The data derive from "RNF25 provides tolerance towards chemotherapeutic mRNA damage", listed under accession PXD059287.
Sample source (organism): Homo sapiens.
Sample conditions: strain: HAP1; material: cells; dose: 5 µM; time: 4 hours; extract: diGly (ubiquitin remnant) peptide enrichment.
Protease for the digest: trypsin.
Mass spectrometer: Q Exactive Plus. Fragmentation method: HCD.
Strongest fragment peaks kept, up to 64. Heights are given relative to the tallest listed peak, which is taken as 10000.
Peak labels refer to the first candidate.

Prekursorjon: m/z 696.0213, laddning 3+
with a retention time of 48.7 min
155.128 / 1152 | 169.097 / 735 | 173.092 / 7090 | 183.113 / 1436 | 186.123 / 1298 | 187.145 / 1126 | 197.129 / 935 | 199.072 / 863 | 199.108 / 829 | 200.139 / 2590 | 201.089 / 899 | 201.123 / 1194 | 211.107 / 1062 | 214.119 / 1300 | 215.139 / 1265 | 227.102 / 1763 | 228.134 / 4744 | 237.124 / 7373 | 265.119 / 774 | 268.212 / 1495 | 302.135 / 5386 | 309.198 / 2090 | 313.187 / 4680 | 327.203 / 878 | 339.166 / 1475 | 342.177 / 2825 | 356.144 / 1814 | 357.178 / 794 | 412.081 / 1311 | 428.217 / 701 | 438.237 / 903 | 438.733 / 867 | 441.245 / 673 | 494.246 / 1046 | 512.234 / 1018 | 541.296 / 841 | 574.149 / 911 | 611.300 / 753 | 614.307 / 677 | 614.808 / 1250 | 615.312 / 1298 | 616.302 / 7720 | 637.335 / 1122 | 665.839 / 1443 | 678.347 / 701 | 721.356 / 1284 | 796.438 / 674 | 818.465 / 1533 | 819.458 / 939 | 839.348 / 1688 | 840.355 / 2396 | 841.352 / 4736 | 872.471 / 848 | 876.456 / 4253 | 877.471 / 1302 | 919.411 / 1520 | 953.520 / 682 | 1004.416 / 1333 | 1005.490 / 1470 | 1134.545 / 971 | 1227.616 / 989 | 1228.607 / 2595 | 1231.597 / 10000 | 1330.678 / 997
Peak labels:
- y2, 313.19
- y3, 428.22
- y4, 541.30
- y7, 876.46
- y7(2+), 438.73
- y8, 1005.49
- y9, 1134.55
- y10, 1231.60
- y10(2+), 616.30
- y11, 1330.68
- y11(2+), 665.84
- b2, 173.09
- b3, 302.14
- y8-H2O(2+), 494.25
- y12-NH3(2+), 721.36
- b5-NH3, 512.23
- b6-NH3, 611.30
- NV-CO internal, 186.12
- VP internal, 197.13
- PT internal, 199.11
- LN-CO internal, 200.14
- AE internal, 201.09
- NV internal, 214.12
- PE internal, 227.10
- LN internal, 228.13
- LNV internal, 327.20
- ELN-H2O internal, 339.17
- NVQ internal, 342.18
- PEE internal, 356.14
- ELN internal, 357.18
- NVQV internal, 441.25
Proposed sequence: TAELNVQVPEEPTHLDQR(+10) (confidence 0.99)
Modifications: a heavy SILAC label on R18
Share of listed intensity explained: 59%
Bond coverage: 10 of 17
Neutral mass: 2085.042 Da
Order not shown by the fragments: T1-A2, L4-Q7, P12-H14, Q17-R18